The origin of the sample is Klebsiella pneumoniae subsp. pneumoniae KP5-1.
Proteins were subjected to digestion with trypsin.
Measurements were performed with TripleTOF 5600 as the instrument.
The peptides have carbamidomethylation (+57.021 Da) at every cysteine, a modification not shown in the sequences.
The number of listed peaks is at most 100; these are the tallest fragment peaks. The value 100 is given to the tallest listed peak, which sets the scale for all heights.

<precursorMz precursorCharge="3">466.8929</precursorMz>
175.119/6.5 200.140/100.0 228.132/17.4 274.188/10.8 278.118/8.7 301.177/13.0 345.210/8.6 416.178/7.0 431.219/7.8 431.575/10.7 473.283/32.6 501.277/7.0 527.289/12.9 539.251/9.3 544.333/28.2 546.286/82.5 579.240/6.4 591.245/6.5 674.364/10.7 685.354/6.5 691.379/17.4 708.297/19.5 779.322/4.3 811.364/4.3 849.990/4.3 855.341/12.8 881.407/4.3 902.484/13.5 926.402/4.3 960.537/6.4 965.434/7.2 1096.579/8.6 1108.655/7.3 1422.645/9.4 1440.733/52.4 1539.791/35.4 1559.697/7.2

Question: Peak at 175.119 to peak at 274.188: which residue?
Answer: gap=99.069; residue=valine (V); residue mass=99.068

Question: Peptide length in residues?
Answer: Length: 12 residues.

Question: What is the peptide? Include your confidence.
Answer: DPHQTEFAQAVR
Confidence in the match: near certain

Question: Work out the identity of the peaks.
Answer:
m/z 473.283: y4
m/z 708.297: b6
m/z 691.379: y6
m/z 527.289: y5-NH3
m/z 274.188: y2
m/z 674.364: y6-NH3
m/z 175.119: y1
m/z 579.240: b5
m/z 926.402: b8

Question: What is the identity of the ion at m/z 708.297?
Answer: The identity of the m/z 708.297 peak is b6: the first 6 residues (DPHQTE), charge 1+.

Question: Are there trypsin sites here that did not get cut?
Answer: Missed sites: 0.

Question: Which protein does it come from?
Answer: NADP-specific glutamate dehydrogenase (gdhA_2, A0A378BCP1), residues 18 to 29; it is shared, with other genes numbering 3.

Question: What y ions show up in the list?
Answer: y1, y2, y4 and y6.